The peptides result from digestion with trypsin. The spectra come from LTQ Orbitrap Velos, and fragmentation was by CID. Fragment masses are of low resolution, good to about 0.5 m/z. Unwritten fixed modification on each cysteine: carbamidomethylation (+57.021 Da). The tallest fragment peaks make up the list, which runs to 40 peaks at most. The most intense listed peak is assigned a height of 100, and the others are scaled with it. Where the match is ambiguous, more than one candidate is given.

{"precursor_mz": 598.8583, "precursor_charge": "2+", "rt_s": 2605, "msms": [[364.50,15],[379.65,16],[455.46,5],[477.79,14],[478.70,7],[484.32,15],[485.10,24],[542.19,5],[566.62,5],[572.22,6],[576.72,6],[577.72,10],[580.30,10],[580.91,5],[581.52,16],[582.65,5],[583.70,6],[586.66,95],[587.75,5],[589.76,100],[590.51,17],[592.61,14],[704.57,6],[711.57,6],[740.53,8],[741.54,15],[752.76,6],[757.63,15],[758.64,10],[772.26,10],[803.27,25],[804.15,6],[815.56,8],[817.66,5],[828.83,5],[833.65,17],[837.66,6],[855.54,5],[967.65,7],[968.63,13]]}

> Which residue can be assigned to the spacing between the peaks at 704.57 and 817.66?
The interval measures 113.09 and matches leucine or isoleucine (L/I), residue mass 113.08.

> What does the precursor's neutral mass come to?
The m/z less the proton mass (1.00728), all multiplied by 2, is 1195.702 Da.

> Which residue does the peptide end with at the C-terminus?
Lysine (K).

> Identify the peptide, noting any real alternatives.
ELHINLIPNK(+6.02) [very strong, 98%]

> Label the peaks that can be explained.
364.50 -> y3 | 704.57 -> y6 | 817.66 -> y7 | 833.65 -> b7 | 815.56 -> b7-18 | 589.76 -> precursor-18(2+)

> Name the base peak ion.
m/z 589.76 is assigned as precursor-18(2+), that is, the whole peptide after loss of water.

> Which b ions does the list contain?
b7.

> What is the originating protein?
Heat shock protein HSP 90-alpha A2 (HSP90AA2P, Q14568), residues 75 to 84; the same sequence is also encoded elsewhere (other genes: 1).

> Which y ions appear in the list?
y3, y6 and y7.